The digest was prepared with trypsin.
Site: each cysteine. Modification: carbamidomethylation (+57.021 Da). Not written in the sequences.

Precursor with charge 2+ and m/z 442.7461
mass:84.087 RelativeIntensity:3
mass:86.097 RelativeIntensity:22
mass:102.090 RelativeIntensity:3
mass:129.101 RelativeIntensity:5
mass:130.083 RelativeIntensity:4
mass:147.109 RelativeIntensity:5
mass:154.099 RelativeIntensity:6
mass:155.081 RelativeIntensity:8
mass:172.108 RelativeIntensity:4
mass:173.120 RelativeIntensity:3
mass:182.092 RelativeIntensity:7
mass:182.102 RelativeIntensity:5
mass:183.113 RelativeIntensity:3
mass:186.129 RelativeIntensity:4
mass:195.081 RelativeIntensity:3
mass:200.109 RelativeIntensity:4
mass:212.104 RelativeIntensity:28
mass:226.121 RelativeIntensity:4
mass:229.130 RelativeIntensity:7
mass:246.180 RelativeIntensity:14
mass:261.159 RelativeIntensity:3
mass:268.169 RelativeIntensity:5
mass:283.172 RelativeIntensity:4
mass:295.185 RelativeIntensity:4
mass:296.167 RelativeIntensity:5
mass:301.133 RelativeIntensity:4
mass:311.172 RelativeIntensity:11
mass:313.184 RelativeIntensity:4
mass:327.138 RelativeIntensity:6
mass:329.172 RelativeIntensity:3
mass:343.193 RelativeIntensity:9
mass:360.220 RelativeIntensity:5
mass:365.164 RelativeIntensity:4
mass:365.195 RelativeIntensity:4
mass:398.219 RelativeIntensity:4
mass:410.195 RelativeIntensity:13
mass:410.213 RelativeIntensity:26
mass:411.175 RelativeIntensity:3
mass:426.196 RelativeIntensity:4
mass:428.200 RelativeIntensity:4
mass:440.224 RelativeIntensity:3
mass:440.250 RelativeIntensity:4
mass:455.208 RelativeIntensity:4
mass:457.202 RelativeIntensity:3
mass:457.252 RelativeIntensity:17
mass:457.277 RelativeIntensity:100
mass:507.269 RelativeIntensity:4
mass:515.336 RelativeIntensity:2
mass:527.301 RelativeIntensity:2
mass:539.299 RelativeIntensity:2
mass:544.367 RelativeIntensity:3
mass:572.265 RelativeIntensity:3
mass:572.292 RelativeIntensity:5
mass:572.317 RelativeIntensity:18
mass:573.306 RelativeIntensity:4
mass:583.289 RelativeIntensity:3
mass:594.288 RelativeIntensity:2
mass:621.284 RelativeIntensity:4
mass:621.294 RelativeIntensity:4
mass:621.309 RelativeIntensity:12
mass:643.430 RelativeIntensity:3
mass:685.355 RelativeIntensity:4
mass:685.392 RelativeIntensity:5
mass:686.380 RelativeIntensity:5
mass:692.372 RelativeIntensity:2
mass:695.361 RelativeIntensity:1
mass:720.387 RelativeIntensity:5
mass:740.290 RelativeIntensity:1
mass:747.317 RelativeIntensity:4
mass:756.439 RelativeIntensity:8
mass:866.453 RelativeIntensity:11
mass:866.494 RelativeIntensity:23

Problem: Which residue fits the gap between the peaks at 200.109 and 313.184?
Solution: They sit 113.075 apart, and that matches leucine or isoleucine (L/I) (residue mass 113.084).

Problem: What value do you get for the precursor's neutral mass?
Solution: M = (m/z − 1.00728) × 2 = 883.478 Da.

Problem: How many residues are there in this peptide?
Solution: 8 residues in total.

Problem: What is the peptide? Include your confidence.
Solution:
1) QAIDPNVK (prob. 99%)

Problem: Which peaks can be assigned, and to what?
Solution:
* 147.11 = y1
* 246.18 = y2
* 360.22 = y3
* 457.28 = y4
* 572.29 = y5
* 685.39 = y6
* 343.19 = y6 2+
* 756.44 = y7
* 200.11 = b2
* 313.18 = b3
* 428.20 = b4
* 129.10 = y1-H2O
* 130.08 = y1-NH3
* 440.25 = y4-NH3
* 182.09 = b2-H2O
* 295.19 = b3-H2O
* 296.17 = b3-NH3
* 410.20 = b4-H2O
* 411.18 = b4-NH3
* 507.27 = b5-H2O
* 621.29 = b6-H2O
* 720.39 = b7-H2O
* 172.11 = a2
* 212.10 = PN internal
* 311.17 = PNV internal
* 426.20 = DPNV internal
* 86.10 = imm(L/I)

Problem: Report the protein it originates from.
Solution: Lactosylceramide 1,3-N-acetyl-beta-D-glucosaminyltransferase A (b3gnt5-a, Q5HZL5), residues 334 to 341.